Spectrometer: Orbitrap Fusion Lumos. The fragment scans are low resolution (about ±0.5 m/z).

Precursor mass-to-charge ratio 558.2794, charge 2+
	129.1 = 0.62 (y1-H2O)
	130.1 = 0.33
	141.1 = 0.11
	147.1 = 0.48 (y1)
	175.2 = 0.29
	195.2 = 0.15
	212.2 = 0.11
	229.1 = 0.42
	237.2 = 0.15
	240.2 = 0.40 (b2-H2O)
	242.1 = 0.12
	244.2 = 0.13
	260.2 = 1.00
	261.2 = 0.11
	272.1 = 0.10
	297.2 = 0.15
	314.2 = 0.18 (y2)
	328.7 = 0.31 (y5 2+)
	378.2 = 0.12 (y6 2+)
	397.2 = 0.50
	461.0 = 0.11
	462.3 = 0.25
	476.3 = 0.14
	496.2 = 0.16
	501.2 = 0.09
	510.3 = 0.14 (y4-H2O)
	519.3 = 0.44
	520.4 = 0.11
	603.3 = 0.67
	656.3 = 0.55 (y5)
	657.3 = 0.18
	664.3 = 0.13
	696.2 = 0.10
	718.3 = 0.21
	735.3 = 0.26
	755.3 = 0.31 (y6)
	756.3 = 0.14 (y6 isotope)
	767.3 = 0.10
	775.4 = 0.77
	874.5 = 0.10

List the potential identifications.
1. KECVKTIS(ph)K: strong
2. KECVKT(ph)ISK: very weak